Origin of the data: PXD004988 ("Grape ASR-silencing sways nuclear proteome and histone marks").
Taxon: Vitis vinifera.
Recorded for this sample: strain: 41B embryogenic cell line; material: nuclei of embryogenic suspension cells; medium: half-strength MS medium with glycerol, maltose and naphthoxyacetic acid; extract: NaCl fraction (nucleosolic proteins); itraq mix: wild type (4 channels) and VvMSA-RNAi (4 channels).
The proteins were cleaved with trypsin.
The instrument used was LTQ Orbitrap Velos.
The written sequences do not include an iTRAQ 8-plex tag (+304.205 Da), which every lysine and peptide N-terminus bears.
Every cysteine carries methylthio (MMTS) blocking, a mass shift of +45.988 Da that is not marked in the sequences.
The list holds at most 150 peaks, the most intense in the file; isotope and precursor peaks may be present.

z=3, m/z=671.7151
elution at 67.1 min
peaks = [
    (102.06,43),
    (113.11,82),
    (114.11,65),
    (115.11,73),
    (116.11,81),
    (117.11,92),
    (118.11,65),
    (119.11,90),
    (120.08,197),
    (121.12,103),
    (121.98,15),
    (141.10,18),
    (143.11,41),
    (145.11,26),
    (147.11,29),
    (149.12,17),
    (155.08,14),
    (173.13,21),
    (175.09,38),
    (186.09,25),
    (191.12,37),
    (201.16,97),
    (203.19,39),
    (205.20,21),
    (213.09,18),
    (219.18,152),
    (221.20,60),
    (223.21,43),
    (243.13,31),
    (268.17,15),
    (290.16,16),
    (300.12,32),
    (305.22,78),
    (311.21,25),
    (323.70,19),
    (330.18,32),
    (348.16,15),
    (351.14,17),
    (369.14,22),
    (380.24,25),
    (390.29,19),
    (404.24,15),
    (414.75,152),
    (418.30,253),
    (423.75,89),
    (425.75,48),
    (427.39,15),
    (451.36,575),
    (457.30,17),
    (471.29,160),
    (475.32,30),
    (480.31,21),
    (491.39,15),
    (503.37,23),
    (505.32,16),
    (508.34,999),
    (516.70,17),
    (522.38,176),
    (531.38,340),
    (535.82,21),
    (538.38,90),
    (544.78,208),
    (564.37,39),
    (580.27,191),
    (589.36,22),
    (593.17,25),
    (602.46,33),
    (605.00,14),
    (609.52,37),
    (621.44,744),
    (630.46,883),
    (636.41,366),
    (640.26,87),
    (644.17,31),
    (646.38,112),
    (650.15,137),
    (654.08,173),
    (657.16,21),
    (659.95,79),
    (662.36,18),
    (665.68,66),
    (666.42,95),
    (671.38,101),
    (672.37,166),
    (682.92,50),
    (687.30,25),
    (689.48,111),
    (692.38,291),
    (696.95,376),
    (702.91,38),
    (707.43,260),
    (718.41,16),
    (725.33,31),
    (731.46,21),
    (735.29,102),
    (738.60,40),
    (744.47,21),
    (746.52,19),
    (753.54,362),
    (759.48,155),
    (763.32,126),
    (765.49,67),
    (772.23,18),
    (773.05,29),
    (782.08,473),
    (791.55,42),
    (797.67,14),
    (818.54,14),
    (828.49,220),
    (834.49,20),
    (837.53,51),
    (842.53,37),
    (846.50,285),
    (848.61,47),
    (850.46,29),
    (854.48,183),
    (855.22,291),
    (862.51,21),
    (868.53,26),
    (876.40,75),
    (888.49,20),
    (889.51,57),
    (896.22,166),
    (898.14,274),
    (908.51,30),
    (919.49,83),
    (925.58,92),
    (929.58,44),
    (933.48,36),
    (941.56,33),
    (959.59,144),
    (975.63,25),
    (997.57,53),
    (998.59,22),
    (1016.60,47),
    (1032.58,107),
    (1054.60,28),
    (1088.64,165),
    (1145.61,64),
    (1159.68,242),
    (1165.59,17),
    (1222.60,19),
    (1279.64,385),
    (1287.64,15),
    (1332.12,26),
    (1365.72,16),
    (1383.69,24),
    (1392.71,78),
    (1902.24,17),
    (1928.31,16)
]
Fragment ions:
mz,ion
508.34,y2 +GK
621.44,y3 +I
311.21,y3++
791.55,y5 +GI
997.57,y7 +CG
1383.69,y11
418.30,b1 +L
531.38,b2 +I
630.46,b3 +V
842.53,b5 +PN(deam)
929.58,b6 +S
1016.60,b7 +S
1165.59,b8 +C
1222.60,b9 +G
1279.64,b10 +G
1392.71,b11 +I
1365.72,y11-H2O
998.59,b7-H2O
390.29,a1
503.37,a2
602.46,a3
300.12,internal-PN(deam)S
593.17,internal-PN(deam)SSCG
113.11,tag reporter
114.11,tag reporter
115.11,tag reporter
116.11,tag reporter
117.11,tag reporter
118.11,tag reporter
119.11,tag reporter
121.12,tag reporter
Peptide call: LIVPN(deam)SSCGGIIGK
Estimated confidence: 98%
Monoisotopic mass: 2012.1260 Da
Mass error: -1.2 ppm
Matched intensity: 32%
Cleavages seen: 11 of 13
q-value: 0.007
Neutral mass: 2012.123 Da
Order not shown by the fragments: P4-N5, G13-K14